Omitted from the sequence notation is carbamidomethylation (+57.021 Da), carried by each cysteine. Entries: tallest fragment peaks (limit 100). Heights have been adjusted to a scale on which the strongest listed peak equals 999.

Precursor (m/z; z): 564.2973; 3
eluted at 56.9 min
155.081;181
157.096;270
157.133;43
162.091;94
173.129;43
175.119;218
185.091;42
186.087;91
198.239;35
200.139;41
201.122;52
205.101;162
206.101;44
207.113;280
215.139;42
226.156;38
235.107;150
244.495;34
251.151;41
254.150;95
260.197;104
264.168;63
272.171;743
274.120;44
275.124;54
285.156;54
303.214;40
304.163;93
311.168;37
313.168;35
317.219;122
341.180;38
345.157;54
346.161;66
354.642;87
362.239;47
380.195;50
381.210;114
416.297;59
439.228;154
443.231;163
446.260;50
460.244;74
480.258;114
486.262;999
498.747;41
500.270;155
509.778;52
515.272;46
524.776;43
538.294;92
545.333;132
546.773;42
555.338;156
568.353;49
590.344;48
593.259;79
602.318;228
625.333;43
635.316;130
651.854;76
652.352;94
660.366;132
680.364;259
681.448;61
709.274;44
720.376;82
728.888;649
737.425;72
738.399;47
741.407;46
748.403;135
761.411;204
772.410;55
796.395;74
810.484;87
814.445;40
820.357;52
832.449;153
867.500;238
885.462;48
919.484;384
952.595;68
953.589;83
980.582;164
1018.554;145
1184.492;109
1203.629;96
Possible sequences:
* FSPGVGQVSATDEIKR (confidence 99%)
Elemental formula: C73H119N21O25; Calculated mass: 1689.8686 Da; Precursor error: +0.9 ppm; Share of listed intensity explained: 50%; Backbone bonds with an ion: 13 of 15; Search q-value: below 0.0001; Precursor neutral mass: 1689.870 Da; Order not fixed by the main ion series: G6-Q7, D12-E13
Fragment annotation: 486.262 y14^3; 728.888 y14^2; 919.484 y8; 207.113 a2; 680.364 y13^2; 602.318 y11^2; 175.119 y1; 761.411 y6; 439.228 internal PGVGQ; 832.449 y7; 235.107 b2; 1018.554 y9; 660.366 y5; 381.210 y6^2; 1203.629 y11; 254.150 internal PGV; 652.352 y12^2 isotope; 304.163 a3; 538.294 internal PGVGQV; 720.376 y14-17^2; 651.854 y12^2; 460.244 y8^2; 264.168 y4-18^2; 416.297 y3; 285.156 internal VGQ; 509.778 y9^2; 515.272 y15^3; 200.139 y3-17^2; 303.214 y2; 814.445 y7-18; 341.180 internal SPGV; 311.168 internal PGVG
Probably mixed in: RVLQALEGLK/2 at m/z 563.85, with 260.197 y2; 317.219 y3; 446.260 y4; 568.353 b5; 810.484 b7; 867.500 b8; 980.582 b9

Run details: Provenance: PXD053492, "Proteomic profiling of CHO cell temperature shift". Source organism: Cricetulus griseus. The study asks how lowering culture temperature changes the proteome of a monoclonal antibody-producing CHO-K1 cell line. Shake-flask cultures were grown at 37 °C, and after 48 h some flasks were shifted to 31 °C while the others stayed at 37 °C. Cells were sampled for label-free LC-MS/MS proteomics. Recorded for this sample: strain: CHO-K1 (monoclonal antibody producing); material: cells; medium: SFM-II; treatment: 37 °C (no shift). The proteins underwent trypsin digestion. Spectra were recorded on Orbitrap Eclipse using HCD fragmentation.